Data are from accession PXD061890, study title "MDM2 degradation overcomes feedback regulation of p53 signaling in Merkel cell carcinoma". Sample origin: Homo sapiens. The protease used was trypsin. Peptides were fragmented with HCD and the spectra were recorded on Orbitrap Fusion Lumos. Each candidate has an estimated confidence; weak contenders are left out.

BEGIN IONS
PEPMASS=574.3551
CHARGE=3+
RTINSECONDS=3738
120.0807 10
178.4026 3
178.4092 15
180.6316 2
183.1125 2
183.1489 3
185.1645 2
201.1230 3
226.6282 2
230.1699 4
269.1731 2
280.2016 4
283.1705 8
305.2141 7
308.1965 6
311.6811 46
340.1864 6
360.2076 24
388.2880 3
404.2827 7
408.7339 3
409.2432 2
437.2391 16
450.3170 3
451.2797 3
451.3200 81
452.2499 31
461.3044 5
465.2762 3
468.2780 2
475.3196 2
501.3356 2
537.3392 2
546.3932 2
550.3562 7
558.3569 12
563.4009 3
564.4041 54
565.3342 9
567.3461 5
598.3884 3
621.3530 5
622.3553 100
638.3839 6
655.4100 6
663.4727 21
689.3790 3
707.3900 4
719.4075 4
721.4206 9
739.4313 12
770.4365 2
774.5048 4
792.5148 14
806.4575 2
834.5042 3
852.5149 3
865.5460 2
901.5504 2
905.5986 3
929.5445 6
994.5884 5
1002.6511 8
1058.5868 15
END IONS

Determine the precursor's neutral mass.
Result 1720.043 Da; calc: (m/z − 1.00728) × 3.

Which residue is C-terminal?
Lysine [K].

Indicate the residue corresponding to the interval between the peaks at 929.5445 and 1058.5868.
The gap is 129.0423, which matches glutamate (E), residue mass 129.0426.

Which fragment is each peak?
305.2141 → cleaved tag
308.1965 → internal PPL
340.1864 → internal PLE
437.2391 → internal PPLE
451.3200 → y1
452.2499 → b1
501.3356 → b2-CH4SO
537.3392 → a2
546.3932 → y2-H2O
550.3562 → y7^2+
558.3569 → b3-CH4SO
564.4041 → y2
565.3342 → b2
622.3553 → b3
655.4100 → b4-CH4SO
663.4727 → y3
719.4075 → b4
774.5048 → y4-H2O
792.5148 → y4
865.5460 → b6-CH4SO
901.5504 → a6
905.5986 → y5
929.5445 → b6
994.5884 → b7-CH4SO
1002.6511 → y6
1058.5868 → b7

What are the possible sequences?
(tmtpro)-M(ox)LGPPLEVLK(tmtpro) (prob. 0.99)

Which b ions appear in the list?
b1, b2, b3, b4, b6 and b7.

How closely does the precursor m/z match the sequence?
Theory gives m/z 574.3557; the error is then -1.1 ppm.

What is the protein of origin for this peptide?
Serine/threonine-protein kinase greatwall (MASTL, Q96GX5), residues 635 to 644.